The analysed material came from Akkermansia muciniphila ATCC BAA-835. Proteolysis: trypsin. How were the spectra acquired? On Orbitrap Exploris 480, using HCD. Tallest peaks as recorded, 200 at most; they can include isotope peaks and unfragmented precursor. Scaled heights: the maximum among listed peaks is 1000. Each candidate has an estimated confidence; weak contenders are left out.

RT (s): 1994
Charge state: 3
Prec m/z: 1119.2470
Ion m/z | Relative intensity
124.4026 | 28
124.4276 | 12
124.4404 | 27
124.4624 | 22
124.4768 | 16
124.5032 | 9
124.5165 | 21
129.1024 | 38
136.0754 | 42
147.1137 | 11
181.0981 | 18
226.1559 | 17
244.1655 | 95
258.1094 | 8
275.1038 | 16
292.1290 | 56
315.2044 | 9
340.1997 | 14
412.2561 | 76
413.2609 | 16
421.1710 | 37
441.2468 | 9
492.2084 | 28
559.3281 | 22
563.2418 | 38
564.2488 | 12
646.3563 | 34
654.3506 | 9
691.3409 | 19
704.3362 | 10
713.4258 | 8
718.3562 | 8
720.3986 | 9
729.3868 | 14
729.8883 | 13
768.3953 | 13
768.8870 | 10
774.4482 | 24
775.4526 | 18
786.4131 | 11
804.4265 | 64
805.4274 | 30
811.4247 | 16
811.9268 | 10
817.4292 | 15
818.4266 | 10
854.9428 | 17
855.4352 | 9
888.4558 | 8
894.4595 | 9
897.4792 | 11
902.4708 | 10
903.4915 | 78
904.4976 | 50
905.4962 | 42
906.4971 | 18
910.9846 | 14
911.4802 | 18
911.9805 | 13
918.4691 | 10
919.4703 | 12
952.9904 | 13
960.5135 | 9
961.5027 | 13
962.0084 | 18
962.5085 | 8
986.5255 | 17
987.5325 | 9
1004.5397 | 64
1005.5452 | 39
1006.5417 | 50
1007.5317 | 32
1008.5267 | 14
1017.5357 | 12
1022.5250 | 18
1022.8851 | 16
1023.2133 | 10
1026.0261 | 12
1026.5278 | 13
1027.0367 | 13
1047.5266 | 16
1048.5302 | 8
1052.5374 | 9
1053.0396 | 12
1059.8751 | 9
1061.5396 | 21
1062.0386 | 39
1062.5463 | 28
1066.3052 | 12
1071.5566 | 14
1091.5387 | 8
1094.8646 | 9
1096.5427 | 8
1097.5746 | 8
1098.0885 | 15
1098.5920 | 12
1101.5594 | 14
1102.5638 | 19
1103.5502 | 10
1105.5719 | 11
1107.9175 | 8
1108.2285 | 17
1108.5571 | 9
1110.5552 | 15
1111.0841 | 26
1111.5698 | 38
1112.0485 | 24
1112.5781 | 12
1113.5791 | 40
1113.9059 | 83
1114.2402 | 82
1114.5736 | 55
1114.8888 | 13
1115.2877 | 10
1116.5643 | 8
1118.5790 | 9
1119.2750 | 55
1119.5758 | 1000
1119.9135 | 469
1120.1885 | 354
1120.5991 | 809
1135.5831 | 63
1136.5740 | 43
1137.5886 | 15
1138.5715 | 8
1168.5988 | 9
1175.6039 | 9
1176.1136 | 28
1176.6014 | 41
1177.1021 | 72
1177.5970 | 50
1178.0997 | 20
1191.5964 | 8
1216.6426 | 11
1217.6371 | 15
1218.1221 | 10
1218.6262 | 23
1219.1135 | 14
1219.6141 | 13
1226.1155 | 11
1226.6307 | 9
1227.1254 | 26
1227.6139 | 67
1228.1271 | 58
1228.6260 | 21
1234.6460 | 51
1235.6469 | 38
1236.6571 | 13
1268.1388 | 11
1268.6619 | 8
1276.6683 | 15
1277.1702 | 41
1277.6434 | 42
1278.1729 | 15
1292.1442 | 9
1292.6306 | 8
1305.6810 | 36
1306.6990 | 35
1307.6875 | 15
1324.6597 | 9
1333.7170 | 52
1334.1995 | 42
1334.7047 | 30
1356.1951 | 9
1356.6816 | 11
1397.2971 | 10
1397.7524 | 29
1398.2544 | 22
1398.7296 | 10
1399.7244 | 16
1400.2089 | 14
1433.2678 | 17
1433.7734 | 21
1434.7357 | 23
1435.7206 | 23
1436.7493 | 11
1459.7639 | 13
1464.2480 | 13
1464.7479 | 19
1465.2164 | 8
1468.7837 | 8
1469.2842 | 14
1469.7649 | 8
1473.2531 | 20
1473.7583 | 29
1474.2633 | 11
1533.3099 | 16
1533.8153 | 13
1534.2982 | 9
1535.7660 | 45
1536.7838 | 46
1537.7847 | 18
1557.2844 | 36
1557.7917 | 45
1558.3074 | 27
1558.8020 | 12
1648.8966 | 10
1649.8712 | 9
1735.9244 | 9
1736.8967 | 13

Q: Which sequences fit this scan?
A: YQEAAKLVTPNKNYSITEAVETMKSFPAPK
Chance of being right: 99%
Other possibilities: none

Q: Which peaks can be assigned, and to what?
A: 244.1655 [y2], 1113.9059 [prec-17^3+i], 1114.2402 [prec-17^3+2i], 903.4915 [b8], 412.2561 [y4], 1004.5397 [b9], 804.4265 [b7], 1135.5831 [y10], 292.1290 [b2], 1114.5736 [prec-17^3+3i], 1234.6460 [y11], 904.4976 [b8+i], 1006.5417 [y9], 1535.7660 [y14], 136.0754 [imm(Y)], 905.4962 [b8+2i], 1277.1702 [y23^2+i], 1113.5791 [prec-17^3], 1062.0386 [y19-18^2], 1005.5452 [b9+i], 129.1024 [y1-18], 563.2418 [b5], 1235.6469 [y11+i], 421.1710 [b3], 1305.6810 [y12], 646.3563 [y6], 805.4274 [b7+i], 1062.5463 [y19-18^2+i], 492.2084 [b4], 1227.1254 [y22^2], 1111.0841 [b20^2], 774.4482 [y7], 1434.7357 [y13], 1218.6262 [y22-17^2], 559.3281 [y5], 1061.5396 [b19^2], 691.3409 [b6], 1464.7479 [b26-17^2+i], 1102.5638 [b20-17^2], 906.4971 [b8+3i], 962.0084 [b17^2+i], 775.4526 [y7+i], 911.4802 [b16^2+i], 226.1559 [y2-18], 986.5255 [b9-18], 413.2609 [y4+i], 275.1038 [b2-17], 1276.6683 [y23^2], 1217.6371 [y11-17], 729.3868 [b13^2], 910.9846 [b16^2], 340.1997 [int PNK], 1027.0367 [b18^2+2i], 1464.2480 [b26-17^2], 961.5027 [b17^2], 1026.5278 [b18^2+i], 768.3953 [y14^2], 911.9805 [b16^2+2i], 1236.6571 [y11+2i], 1459.7639 [y27-17^2], 952.9904 [b17-17^2], 729.8883 [b13^2+i], 1053.0396 [b19-18^2+i], 564.2488 [b5+i], 1026.0261 [b18^2], 786.4131 [b7-18], 147.1137 [y1], 1216.6426 [y11-18], 1226.1155 [b22^2], 1268.1388 [y23-17^2], 704.3362 [int PNKNYS], 1218.1221 [y22-18^2], 902.4708 [b16-17^2], 1735.9244 [y16], 987.5325 [b9-18+i], 1052.5374 [b19-18^2], 441.2468 [int TPNK], 720.3986 [b13-18^2], 315.2044 [y3], 1175.6039 [b21^2], 962.5085 [b17^2+2i], 888.4558 [y8-17], 258.1094 [int QE]

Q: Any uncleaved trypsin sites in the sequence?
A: The number of missed sites is 3: after K6, K12 and K24.

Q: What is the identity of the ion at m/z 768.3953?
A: The ion y14^2 gives the peak at m/z 768.3953; it corresponds to the last 14 residues (TEAVETMKSFPAPK), charge 2+.

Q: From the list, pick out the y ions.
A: y1, y2, y3, y4, y5, y6, y7, y9, y10, y11, y12, y13, y14, y16, y22 and y23.